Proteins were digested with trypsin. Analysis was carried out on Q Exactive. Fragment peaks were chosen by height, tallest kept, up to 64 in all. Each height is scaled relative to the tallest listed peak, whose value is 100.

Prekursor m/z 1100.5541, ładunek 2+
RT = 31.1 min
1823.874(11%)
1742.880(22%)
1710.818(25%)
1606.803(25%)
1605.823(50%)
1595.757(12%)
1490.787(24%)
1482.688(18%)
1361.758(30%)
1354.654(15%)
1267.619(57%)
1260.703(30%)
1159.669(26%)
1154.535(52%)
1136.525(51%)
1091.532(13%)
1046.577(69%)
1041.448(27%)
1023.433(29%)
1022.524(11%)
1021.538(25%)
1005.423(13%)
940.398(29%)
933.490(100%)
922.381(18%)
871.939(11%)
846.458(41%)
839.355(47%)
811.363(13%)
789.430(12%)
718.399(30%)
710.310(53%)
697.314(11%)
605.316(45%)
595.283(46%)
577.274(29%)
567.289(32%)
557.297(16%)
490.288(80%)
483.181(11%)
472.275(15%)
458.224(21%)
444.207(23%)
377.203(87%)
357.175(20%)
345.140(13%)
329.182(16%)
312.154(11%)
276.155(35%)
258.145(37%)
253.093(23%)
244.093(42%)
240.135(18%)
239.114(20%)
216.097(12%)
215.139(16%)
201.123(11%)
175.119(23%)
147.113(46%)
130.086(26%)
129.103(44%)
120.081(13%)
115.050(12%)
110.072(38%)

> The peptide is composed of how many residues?
The peptide is 21 residues long.

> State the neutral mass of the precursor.
2199.094 Da, the result of (m/z minus 1.00728) times 2.

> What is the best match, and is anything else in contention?
GGELTHDETTIISGALDLTEK (confidence 0.99)

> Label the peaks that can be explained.
immonium H = 110.072; b2 = 115.050; y1-H2O = 129.103; y1-NH3 = 130.086; y1 = 147.113; IS internal = 201.123; LT internal = 215.139; a3 = 216.097; TH internal = 239.114; b3 = 244.093; HD internal = 253.093; y2-H2O = 258.145; y2 = 276.155; a4 = 329.182; b4 = 357.175; y3 = 377.203; b5 = 458.224; y4-H2O = 472.275; THDE internal = 483.181; y4 = 490.288; a6 = 567.289; b6-H2O = 577.274; b6 = 595.283; y5 = 605.316; b7 = 710.310; y6 = 718.399; y7 = 789.430; a8 = 811.363; b8 = 839.355; y8 = 846.458; y16^2 = 871.939; b9-H2O = 922.381; y9 = 933.490; b9 = 940.398; b10-H2O = 1023.433; b10 = 1041.448; y10 = 1046.577; b11-H2O = 1136.525; b11 = 1154.535; y11 = 1159.669; y12 = 1260.703; b12 = 1267.619; b13 = 1354.654; y13 = 1361.758; y14 = 1490.787; y15 = 1605.823; b17 = 1710.818; y16 = 1742.880

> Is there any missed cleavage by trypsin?
Count: 0.

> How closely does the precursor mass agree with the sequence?
Calc. m/z 1100.5526, error +1.4 ppm.